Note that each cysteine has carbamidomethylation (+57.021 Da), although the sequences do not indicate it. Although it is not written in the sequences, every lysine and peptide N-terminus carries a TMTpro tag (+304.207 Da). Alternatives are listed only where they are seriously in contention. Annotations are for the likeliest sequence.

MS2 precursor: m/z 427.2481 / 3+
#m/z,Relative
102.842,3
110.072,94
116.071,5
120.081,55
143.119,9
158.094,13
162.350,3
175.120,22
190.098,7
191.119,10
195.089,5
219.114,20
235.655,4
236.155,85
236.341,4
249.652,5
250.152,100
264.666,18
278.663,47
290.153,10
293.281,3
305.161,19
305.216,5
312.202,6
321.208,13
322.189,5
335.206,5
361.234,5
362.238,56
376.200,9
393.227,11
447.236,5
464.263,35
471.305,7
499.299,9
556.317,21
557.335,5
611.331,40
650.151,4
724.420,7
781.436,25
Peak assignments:
175.120 → y1 +R
322.189 → y2 +F
393.227 → y3 +A
464.263 → y4 +A
611.331 → y5 +F
724.420 → y6 +L
781.436 → y7 +G
362.238 → b1 +G
499.299 → b2 +H
250.152 → b2++
556.317 → b3 +G
278.663 → b3++
335.206 → b4++ +L
158.094 → y1-NH3
305.161 → y2-NH3
376.200 → y3-NH3
447.236 → y4-NH3
471.305 → a2
191.119 → int. FA-CO
195.089 → int. HG
219.114 → int. FA
290.153 → int. FAA
110.072 → immonium H
120.081 → immonium F
305.216 → tag ion
Candidates, best first: {"GHGLFAAFR": "99%"}
Modified residues: only the fixed ones
Chemical formula: C54[13C]7H91N15[15N]2O13
Calculated mass: 1278.7158 Da
Explained intensity: 78%
Bond coverage: 8 of 8
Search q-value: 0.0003
Protein match: FERM domain-containing protein 8 (Frmd8, Q3UFK8)
Organism: Mus musculus
Precursor neutral mass: 1278.722 Da
Residues the ladder does not order: none

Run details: The biological source of the sample is Mus musculus. Sample conditions: material: medial prefrontal cortex. The protein sample was treated with trypsin for digestion. Mass spectrometer used: Orbitrap Fusion Lumos.